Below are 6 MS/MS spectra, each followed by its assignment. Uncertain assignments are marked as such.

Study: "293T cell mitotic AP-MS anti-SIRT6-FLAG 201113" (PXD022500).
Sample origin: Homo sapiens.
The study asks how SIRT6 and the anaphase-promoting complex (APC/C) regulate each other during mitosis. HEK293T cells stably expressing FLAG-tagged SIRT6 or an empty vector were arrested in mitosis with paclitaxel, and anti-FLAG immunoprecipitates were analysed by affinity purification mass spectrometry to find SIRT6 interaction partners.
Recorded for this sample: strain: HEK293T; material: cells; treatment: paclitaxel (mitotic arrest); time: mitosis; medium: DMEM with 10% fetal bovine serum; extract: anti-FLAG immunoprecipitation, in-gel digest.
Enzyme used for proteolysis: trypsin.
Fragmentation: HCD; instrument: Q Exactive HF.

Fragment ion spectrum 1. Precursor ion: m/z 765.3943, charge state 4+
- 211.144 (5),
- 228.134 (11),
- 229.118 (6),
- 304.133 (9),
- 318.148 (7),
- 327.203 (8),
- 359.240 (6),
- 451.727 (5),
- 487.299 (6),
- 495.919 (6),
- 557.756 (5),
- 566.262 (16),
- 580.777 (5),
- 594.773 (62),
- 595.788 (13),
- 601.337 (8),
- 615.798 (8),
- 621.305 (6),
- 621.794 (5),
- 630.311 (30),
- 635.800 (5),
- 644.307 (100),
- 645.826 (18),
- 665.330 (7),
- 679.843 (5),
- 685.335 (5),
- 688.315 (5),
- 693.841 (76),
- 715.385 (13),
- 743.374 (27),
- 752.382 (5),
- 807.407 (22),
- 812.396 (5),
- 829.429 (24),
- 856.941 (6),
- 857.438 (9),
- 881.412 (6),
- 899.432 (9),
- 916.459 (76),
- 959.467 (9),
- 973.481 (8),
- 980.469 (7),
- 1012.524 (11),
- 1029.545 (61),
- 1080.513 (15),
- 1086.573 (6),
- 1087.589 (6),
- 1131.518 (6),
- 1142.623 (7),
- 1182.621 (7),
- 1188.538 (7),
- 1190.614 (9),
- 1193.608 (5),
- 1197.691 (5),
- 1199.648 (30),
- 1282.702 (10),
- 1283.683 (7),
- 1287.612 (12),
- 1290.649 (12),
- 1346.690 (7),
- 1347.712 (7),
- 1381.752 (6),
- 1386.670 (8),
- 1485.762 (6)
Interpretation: HVDAH[Carbamidomethyl]ATLNDGVVVQVM[Oxidation]GLLSNNNQALR - 0.30; H[Carbamidomethyl]VDAHATLNDGVVVQVM[Oxidation]GLLSNNNQALR - 0.25; HVD[Carbamidomethyl]AHATLNDGVVVQVM[Oxidation]GLLSNNNQALR - 0.10; [Carbamidomethyl]-HVDAHATLNDGVVVQVM[Oxidation]GLLSNNNQALR - 0.05
Fragment ions under the best match:
- 211.144 (5) unassigned,
- 228.134 (11) internal-LN,
- 229.118 (6) unassigned,
- 304.133 (9) internal-VM[Oxidation]G,
- 318.148 (7) internal-M[Oxidation]GL,
- 327.203 (8) internal-VVQ,
- 359.240 (6) y3,
- 451.727 (5) b8(2+),
- 487.299 (6) y4,
- 495.919 (6) b14(3+),
- 557.756 (5) unassigned,
- 566.262 (16) b10(2+),
- 580.777 (5) unassigned,
- 594.773 (62) b11(2+),
- 595.788 (13) unassigned,
- 601.337 (8) y5,
- 615.798 (8) unassigned,
- 621.305 (6) unassigned,
- 621.794 (5) unassigned,
- 630.311 (30) unassigned,
- 635.800 (5) b12-NH3(2+),
- 644.307 (100) b12(2+),
- 645.826 (18) unassigned,
- 665.330 (7) y12-NH3(2+),
- 679.843 (5) unassigned,
- 685.335 (5) unassigned,
- 688.315 (5) b6,
- 693.841 (76) b13(2+),
- 715.385 (13) y6,
- 743.374 (27) b14(2+),
- 752.382 (5) unassigned,
- 807.407 (22) b15(2+),
- 812.396 (5) y7-NH3,
- 829.429 (24) y7,
- 856.941 (6) b16(2+),
- 857.438 (9) b16(2+) 13C,
- 881.412 (6) unassigned,
- 899.432 (9) y8-NH3,
- 916.459 (76) y8,
- 959.467 (9) unassigned,
- 973.481 (8) unassigned,
- 980.469 (7) unassigned,
- 1012.524 (11) y9-NH3,
- 1029.545 (61) y9,
- 1080.513 (15) unassigned,
- 1086.573 (6) unassigned,
- 1087.589 (6) unassigned,
- 1131.518 (6) b10,
- 1142.623 (7) y10,
- 1182.621 (7) y11-NH3,
- 1188.538 (7) b11,
- 1190.614 (9) unassigned,
- 1193.608 (5) unassigned,
- 1197.691 (5) unassigned,
- 1199.648 (30) y11,
- 1282.702 (10) unassigned,
- 1283.683 (7) unassigned,
- 1287.612 (12) b12,
- 1290.649 (12) unassigned,
- 1346.690 (7) y12,
- 1347.712 (7) unassigned,
- 1381.752 (6) y13-CH4SO,
- 1386.670 (8) b13,
- 1485.762 (6) unassigned

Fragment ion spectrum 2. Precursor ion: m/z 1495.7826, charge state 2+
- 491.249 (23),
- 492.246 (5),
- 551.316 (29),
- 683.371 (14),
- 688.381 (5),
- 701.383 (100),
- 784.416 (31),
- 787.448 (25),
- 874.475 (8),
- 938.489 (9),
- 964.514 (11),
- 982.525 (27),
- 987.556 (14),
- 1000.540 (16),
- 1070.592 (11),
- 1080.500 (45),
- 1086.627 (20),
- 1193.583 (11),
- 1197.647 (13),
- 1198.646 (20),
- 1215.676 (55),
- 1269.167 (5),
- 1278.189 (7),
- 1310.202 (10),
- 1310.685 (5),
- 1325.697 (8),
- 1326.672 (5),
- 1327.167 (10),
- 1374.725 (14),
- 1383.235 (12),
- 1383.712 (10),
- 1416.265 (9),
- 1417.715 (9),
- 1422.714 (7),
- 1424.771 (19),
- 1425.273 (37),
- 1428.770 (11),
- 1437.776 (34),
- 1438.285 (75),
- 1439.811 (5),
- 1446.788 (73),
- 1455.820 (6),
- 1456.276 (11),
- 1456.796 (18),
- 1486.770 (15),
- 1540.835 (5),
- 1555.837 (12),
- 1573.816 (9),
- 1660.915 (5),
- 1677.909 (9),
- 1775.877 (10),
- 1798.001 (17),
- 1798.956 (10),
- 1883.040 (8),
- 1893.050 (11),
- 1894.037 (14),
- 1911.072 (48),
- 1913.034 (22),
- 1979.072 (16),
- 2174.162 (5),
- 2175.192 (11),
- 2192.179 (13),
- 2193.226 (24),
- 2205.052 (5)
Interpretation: KPLPDHVSIVEPKDEILPTT[Phospho]PISEQK - 0.95
Mods: phosphorylation on T20
Formula: C131H217N32O45P
Matched intensity: 60%
Bonds covered: 14 of 25
Organism: Homo sapiens
Residues whose order the peaks leave open: K1-L3, P4-D5, P12-D14, E15-I16, P18-T20, P21-I22, S23-Q25
Fragment ions:
- 491.249 (23) y4,
- 492.246 (5) unassigned,
- 551.316 (29) b5,
- 683.371 (14) y6-H2O,
- 688.381 (5) b6,
- 701.383 (100) y6,
- 784.416 (31) y7-H3PO4,
- 787.448 (25) b7,
- 874.475 (8) b8,
- 938.489 (9) unassigned,
- 964.514 (11) unassigned,
- 982.525 (27) y9-H3PO4,
- 987.556 (14) b9,
- 1000.540 (16) unassigned,
- 1070.592 (11) unassigned,
- 1080.500 (45) y9,
- 1086.627 (20) b10,
- 1193.583 (11) y10,
- 1197.647 (13) b11-H2O,
- 1198.646 (20) b11-NH3,
- 1215.676 (55) b11,
- 1269.167 (5) unassigned,
- 1278.189 (7) unassigned,
- 1310.202 (10) unassigned,
- 1310.685 (5) unassigned,
- 1325.697 (8) unassigned,
- 1326.672 (5) y23(2+),
- 1327.167 (10) y23(2+) 13C,
- 1374.725 (14) unassigned,
- 1383.235 (12) unassigned,
- 1383.712 (10) unassigned,
- 1416.265 (9) unassigned,
- 1417.715 (9) y12-H2O,
- 1422.714 (7) b25(2+),
- 1424.771 (19) unassigned,
- 1425.273 (37) unassigned,
- 1428.770 (11) unassigned,
- 1437.776 (34) unassigned,
- 1438.285 (75) unassigned,
- 1439.811 (5) unassigned,
- 1446.788 (73) p-H3PO4(2+),
- 1455.820 (6) unassigned,
- 1456.276 (11) unassigned,
- 1456.796 (18) unassigned,
- 1486.770 (15) p-H2O(2+),
- 1540.835 (5) unassigned,
- 1555.837 (12) b14,
- 1573.816 (9) unassigned,
- 1660.915 (5) unassigned,
- 1677.909 (9) y15-H3PO4,
- 1775.877 (10) y15,
- 1798.001 (17) b16,
- 1798.956 (10) unassigned,
- 1883.040 (8) unassigned,
- 1893.050 (11) b17-H2O,
- 1894.037 (14) b17-NH3,
- 1911.072 (48) b17,
- 1913.034 (22) unassigned,
- 1979.072 (16) unassigned,
- 2174.162 (5) unassigned,
- 2175.192 (11) unassigned,
- 2192.179 (13) b20-H3PO4,
- 2193.226 (24) unassigned,
- 2205.052 (5) unassigned

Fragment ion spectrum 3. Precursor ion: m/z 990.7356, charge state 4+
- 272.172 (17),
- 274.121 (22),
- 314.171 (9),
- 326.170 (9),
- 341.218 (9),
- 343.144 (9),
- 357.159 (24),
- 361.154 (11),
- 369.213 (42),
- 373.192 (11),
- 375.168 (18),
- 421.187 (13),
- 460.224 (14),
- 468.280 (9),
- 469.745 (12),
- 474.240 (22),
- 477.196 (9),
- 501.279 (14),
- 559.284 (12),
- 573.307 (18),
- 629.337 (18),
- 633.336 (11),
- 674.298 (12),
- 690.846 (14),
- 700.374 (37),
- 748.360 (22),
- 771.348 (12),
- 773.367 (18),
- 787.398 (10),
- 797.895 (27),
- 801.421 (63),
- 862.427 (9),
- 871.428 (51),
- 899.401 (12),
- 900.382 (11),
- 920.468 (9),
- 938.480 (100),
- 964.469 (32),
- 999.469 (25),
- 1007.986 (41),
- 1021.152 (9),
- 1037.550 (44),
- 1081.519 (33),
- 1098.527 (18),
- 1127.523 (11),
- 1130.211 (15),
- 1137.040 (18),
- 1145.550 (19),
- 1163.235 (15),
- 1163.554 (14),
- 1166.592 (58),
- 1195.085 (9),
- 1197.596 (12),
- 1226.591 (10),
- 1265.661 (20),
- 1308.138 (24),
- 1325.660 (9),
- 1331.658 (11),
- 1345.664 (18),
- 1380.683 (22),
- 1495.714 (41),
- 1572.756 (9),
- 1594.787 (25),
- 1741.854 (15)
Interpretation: unidentified

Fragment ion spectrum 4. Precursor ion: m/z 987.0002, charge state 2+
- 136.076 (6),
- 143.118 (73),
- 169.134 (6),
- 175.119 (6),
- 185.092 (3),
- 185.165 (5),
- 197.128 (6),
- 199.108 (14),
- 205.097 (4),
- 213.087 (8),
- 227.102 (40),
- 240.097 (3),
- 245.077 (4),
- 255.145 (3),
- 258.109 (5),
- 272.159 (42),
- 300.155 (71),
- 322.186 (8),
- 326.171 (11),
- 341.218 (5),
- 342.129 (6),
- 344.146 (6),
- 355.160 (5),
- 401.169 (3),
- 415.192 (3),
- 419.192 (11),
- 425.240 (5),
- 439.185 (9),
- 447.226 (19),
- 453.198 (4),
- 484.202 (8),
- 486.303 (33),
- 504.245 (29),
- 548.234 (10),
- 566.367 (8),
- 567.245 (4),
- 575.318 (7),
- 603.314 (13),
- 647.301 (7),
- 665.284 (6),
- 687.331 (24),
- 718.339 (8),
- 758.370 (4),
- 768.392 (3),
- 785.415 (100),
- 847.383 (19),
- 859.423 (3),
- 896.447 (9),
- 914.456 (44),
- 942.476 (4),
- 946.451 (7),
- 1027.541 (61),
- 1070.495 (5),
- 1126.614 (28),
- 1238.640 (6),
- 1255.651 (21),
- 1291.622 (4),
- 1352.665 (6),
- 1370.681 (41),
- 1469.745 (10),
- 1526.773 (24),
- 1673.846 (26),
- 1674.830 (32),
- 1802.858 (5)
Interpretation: [Carbamidomethyl]-IEFGVDEVIEPSDTLPR - 0.70
Fragment ions:
- 136.076 (6) unassigned,
- 143.118 (73) a1,
- 169.134 (6) unassigned,
- 175.119 (6) y1,
- 185.092 (3) internal-PS,
- 185.165 (5) unassigned,
- 197.128 (6) unassigned,
- 199.108 (14) internal-EP-CO,
- 205.097 (4) internal-FG,
- 213.087 (8) unassigned,
- 227.102 (40) internal-EP,
- 240.097 (3) unassigned,
- 245.077 (4) internal-DE,
- 255.145 (3) y2-NH3,
- 258.109 (5) unassigned,
- 272.159 (42) a2,
- 300.155 (71) b2,
- 322.186 (8) unassigned,
- 326.171 (11) unassigned,
- 341.218 (5) unassigned,
- 342.129 (6) unassigned,
- 344.146 (6) internal-VDE,
- 355.160 (5) unassigned,
- 401.169 (3) internal-GVDE,
- 415.192 (3) unassigned,
- 419.192 (11) internal-FGVD,
- 425.240 (5) unassigned,
- 439.185 (9) unassigned,
- 447.226 (19) b3,
- 453.198 (4) unassigned,
- 484.202 (8) unassigned,
- 486.303 (33) y4,
- 504.245 (29) b4,
- 548.234 (10) unassigned,
- 566.367 (8) unassigned,
- 567.245 (4) unassigned,
- 575.318 (7) a5,
- 603.314 (13) b5,
- 647.301 (7) unassigned,
- 665.284 (6) unassigned,
- 687.331 (24) unassigned,
- 718.339 (8) b6,
- 758.370 (4) unassigned,
- 768.392 (3) y7-NH3,
- 785.415 (100) y7,
- 847.383 (19) b7,
- 859.423 (3) unassigned,
- 896.447 (9) y8-H2O,
- 914.456 (44) y8,
- 942.476 (4) unassigned,
- 946.451 (7) b8,
- 1027.541 (61) y9,
- 1070.495 (5) unassigned,
- 1126.614 (28) y10,
- 1238.640 (6) unassigned,
- 1255.651 (21) y11,
- 1291.622 (4) unassigned,
- 1352.665 (6) y12-H2O,
- 1370.681 (41) y12,
- 1469.745 (10) y13,
- 1526.773 (24) y14,
- 1673.846 (26) y15,
- 1674.830 (32) unassigned,
- 1802.858 (5) unassigned

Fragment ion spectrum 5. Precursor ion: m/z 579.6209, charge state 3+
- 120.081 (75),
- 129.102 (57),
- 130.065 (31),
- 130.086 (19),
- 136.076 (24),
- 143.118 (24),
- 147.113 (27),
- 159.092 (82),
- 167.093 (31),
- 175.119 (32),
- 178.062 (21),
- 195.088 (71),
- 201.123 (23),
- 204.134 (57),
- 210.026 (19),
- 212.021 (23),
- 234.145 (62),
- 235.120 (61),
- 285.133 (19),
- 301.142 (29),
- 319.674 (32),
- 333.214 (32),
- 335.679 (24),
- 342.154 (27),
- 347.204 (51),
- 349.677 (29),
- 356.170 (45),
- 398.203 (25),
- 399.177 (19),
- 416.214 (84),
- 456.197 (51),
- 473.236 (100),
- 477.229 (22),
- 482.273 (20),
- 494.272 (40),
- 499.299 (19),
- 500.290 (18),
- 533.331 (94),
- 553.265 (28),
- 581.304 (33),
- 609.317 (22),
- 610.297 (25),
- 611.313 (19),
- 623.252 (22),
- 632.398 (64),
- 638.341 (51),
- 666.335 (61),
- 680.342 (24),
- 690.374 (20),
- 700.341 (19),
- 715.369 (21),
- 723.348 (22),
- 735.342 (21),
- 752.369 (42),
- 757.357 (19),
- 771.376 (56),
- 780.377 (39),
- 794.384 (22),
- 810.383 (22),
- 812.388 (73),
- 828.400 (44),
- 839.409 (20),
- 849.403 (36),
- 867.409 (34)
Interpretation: no confident match

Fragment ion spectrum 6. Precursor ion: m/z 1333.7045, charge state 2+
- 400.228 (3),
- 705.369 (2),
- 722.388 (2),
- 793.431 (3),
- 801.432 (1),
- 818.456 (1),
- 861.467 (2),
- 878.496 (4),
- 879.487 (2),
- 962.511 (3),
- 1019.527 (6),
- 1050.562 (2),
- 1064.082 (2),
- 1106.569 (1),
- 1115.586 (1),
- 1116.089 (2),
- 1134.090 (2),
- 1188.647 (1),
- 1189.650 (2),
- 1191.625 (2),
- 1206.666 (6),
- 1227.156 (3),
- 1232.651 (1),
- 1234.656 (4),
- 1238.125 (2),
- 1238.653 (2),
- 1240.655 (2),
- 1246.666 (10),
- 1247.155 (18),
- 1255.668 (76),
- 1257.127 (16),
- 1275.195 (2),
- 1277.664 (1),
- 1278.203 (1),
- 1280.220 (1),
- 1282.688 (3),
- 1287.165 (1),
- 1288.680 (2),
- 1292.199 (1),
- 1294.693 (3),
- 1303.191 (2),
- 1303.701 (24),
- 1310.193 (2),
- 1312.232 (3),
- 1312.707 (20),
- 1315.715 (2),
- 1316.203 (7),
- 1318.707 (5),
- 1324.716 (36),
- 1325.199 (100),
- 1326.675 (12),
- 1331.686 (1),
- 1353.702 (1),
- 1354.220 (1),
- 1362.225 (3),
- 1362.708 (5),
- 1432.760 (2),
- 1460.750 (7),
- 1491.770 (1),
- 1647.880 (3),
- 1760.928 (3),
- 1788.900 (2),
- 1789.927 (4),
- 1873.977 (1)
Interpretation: [Carbamidomethyl]-VPASQPRPESKPESQIPPQRPQR - 0.85
Mods: carbamidomethylation on the N-terminus
Formula: C114H188N38O36
Matched intensity: 68%
Bonds covered: 11 of 22
Organism: Homo sapiens
Residues whose order the peaks leave open: P2-Q5, P6-R7, P8-E9, S14-I16, P17-R20, P21-Q22
Fragment ions:
- 400.228 (3) y3,
- 705.369 (2) unassigned,
- 722.388 (2) unassigned,
- 793.431 (3) b7,
- 801.432 (1) unassigned,
- 818.456 (1) unassigned,
- 861.467 (2) y7-NH3,
- 878.496 (4) y7,
- 879.487 (2) unassigned,
- 962.511 (3) unassigned,
- 1019.527 (6) b9,
- 1050.562 (2) unassigned,
- 1064.082 (2) y18(2+),
- 1106.569 (1) b10,
- 1115.586 (1) unassigned,
- 1116.089 (2) unassigned,
- 1134.090 (2) b20(2+),
- 1188.647 (1) y10-H2O,
- 1189.650 (2) y10-NH3,
- 1191.625 (2) unassigned,
- 1206.666 (6) y10,
- 1227.156 (3) unassigned,
- 1232.651 (1) unassigned,
- 1234.656 (4) b11,
- 1238.125 (2) b22-NH3(2+),
- 1238.653 (2) unassigned,
- 1240.655 (2) unassigned,
- 1246.666 (10) b22(2+),
- 1247.155 (18) y22-NH3(2+),
- 1255.668 (76) y22(2+),
- 1257.127 (16) unassigned,
- 1275.195 (2) unassigned,
- 1277.664 (1) unassigned,
- 1278.203 (1) unassigned,
- 1280.220 (1) unassigned,
- 1282.688 (3) unassigned,
- 1287.165 (1) unassigned,
- 1288.680 (2) unassigned,
- 1292.199 (1) unassigned,
- 1294.693 (3) unassigned,
- 1303.191 (2) unassigned,
- 1303.701 (24) unassigned,
- 1310.193 (2) unassigned,
- 1312.232 (3) unassigned,
- 1312.707 (20) unassigned,
- 1315.715 (2) unassigned,
- 1316.203 (7) unassigned,
- 1318.707 (5) y11-NH3,
- 1324.716 (36) p-H2O(2+),
- 1325.199 (100) p-NH3(2+),
- 1326.675 (12) unassigned,
- 1331.686 (1) b12,
- 1353.702 (1) unassigned,
- 1354.220 (1) unassigned,
- 1362.225 (3) unassigned,
- 1362.708 (5) unassigned,
- 1432.760 (2) y12,
- 1460.750 (7) b13,
- 1491.770 (1) unassigned,
- 1647.880 (3) y14,
- 1760.928 (3) a16,
- 1788.900 (2) b16,
- 1789.927 (4) unassigned,
- 1873.977 (1) y16